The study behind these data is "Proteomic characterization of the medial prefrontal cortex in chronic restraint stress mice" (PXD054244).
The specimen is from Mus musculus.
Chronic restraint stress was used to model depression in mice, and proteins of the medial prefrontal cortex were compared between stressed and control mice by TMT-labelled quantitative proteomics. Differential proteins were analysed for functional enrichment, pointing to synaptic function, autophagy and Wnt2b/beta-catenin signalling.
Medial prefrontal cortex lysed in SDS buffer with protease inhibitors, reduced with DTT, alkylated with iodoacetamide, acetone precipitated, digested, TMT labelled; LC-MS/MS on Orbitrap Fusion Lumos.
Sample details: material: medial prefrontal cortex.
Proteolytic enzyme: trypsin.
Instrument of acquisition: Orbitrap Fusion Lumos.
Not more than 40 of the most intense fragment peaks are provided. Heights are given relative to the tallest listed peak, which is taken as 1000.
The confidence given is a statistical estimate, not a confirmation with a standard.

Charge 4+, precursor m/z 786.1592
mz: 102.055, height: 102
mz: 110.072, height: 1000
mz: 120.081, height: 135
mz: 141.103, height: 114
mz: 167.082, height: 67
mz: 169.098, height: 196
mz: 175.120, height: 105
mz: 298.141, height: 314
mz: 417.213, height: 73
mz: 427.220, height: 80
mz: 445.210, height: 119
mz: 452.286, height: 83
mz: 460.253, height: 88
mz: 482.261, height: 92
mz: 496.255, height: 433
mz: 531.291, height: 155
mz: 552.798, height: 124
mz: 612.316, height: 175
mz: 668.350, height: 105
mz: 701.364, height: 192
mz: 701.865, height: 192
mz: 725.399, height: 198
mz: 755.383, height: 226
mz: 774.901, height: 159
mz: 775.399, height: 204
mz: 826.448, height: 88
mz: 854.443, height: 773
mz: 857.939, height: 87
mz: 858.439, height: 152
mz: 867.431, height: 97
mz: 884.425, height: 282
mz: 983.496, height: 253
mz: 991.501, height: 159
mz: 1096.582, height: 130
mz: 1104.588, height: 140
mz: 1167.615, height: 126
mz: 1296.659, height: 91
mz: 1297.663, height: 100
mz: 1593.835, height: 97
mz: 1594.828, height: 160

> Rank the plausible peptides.
[+304.2071]-FC[+57.0215]LEHLPAEFPSLEALVESHAGVER
Reliability: 99%
Other candidates: none

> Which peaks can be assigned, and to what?
- imm. E, 102.06
- imm. H, 110.07
- imm. F, 120.08
- PA-CO internal, 141.10
- PA internal, 169.10
- y1, 175.12
- PAE internal, 298.14
- PSLE internal, 427.22
- PAEF internal, 445.21
- b1, 452.29
- y4, 460.25
- b5 2+, 496.26
- y5, 531.29
- b6 2+, 552.80
- b2, 612.32
- y6, 668.35
- b9 2+, 701.36
- b9 2+ iso1, 701.87
- b3, 725.40
- y7, 755.38
- b10 2+, 774.90
- b10 2+ iso1, 775.40
- a4, 826.45
- b4, 854.44
- b12-H2O 2+, 857.94
- b12-H2O 2+ iso1, 858.44
- y8, 884.43
- y9, 983.50
- b5, 991.50
- y10, 1096.58
- b6, 1104.59
- y11, 1167.62
- y12, 1296.66
- y12 iso1, 1297.66
- y15, 1593.84
- y15 iso1, 1594.83

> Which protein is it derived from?
SH2 domain-containing protein 5 (Sh2d5, Q8JZW5), residues 359 to 383.